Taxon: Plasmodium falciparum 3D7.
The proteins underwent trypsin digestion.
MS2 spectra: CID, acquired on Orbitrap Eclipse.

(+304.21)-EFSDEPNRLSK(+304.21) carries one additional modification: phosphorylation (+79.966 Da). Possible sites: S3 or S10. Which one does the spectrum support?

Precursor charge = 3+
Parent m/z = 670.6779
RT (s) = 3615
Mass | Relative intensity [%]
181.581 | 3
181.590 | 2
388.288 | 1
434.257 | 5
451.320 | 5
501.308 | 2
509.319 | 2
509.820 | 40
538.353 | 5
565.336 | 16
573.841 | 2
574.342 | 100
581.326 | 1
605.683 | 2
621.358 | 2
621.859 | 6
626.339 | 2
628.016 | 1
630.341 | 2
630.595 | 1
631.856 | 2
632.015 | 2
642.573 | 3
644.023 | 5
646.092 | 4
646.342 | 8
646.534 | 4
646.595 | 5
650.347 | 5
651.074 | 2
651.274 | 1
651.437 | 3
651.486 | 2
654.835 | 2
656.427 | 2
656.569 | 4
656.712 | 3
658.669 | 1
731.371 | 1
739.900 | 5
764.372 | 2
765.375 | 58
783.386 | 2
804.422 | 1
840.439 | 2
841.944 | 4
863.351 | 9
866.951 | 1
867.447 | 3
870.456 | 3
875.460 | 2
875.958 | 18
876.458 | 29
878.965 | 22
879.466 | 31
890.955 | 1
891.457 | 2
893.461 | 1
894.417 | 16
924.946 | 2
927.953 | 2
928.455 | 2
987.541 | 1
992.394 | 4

The modification is located at S3, i.e. (+304.21)-EFS(+79.97)DEPNRLSK(+304.21). Take y6^2 at 509.820, y7^2 at 574.342 and b4 at 863.351: this evidence fits S3 and not S10.

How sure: very high
Assignments: 451.320 is y1; 538.353 is y2; 651.437 is y3; 509.820 is y6^2; 574.342 is y7^2; 631.856 is y8^2; 434.257 is b1; 581.326 is b2; 863.351 is b4; 992.394 is b5; 501.308 is y6-NH3^2; 565.336 is y7-H2O^2; 739.900 is y10-H3PO4^2; 650.347 is b3-H3PO4; 765.375 is b4-H3PO4; 894.417 is b5-H3PO4; 731.371 is b10-H3PO4^2